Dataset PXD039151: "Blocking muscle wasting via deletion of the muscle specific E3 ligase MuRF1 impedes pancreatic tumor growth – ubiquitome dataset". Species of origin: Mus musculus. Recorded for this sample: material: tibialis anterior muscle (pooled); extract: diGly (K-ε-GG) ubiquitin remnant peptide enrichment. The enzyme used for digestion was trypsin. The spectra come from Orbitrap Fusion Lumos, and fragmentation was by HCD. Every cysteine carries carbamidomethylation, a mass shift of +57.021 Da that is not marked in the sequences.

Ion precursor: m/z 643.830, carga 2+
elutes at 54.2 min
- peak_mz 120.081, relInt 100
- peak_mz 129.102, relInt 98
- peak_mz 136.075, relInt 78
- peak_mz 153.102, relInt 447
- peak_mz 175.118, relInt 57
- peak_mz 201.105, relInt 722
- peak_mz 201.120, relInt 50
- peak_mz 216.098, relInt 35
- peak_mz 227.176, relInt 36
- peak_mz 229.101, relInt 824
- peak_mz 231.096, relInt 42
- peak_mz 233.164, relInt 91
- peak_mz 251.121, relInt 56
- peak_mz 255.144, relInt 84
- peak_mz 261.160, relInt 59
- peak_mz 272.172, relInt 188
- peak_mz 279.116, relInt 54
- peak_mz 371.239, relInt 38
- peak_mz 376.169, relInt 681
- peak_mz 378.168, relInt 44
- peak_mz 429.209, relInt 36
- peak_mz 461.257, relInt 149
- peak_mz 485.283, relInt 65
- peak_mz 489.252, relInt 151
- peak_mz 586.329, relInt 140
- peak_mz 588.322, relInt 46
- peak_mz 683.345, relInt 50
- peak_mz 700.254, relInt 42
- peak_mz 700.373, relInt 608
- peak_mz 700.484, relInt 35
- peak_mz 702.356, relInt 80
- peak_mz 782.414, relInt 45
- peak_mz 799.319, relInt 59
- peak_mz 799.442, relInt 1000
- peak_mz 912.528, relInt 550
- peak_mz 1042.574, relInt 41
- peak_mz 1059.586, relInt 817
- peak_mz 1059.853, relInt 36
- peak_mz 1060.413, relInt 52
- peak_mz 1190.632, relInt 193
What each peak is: no ion series assigned
Peptide matches: unassigned